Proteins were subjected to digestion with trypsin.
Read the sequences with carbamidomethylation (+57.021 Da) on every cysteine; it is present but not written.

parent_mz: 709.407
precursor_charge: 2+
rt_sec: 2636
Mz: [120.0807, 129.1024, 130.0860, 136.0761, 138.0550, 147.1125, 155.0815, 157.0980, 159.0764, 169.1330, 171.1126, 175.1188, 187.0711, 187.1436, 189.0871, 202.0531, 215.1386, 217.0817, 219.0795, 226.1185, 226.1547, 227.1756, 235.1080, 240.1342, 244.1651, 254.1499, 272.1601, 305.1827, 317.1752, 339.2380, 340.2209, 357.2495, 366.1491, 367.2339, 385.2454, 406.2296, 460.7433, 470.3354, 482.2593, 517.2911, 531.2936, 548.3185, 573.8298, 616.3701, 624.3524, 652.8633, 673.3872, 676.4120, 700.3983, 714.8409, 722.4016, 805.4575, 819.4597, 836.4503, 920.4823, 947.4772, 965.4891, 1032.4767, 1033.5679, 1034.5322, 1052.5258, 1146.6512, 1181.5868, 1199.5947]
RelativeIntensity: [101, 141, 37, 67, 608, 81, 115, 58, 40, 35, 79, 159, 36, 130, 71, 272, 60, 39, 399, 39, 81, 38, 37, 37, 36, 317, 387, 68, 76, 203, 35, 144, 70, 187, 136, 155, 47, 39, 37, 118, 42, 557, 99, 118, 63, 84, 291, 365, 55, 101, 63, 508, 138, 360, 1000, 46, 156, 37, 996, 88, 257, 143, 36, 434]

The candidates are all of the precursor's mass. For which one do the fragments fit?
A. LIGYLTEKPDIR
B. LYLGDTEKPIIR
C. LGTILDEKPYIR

Answer: C
Per candidate, the matched b and y ions number 3 for A, 4 for B and 15 for C.

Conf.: 99%
Interpreted peaks: 175.1188: y1+, 548.3185: y4+, 676.4120: y5+, 805.4575: y6+, 920.4823: y7+, 460.7433: y7++, 1033.5679: y8+, 517.2911: y8++, 1146.6512: y9+, 573.8298: y9++, 624.3524: y10++, 652.8633: y11++, 171.1126: b2+, 272.1601: b3+, 385.2454: b4+, 531.2936: y4-NH3+, 254.1499: b3-H2O+, 367.2339: b4-H2O+, 244.1651: a3+, 357.2495: a4+, 700.3983: prec-H2O++, 159.0764: int(GT), 187.1436: int(TI-CO), 215.1386: int(TI), 226.1547: int(KP), 227.1756: int(IL), 136.0761: imm. Y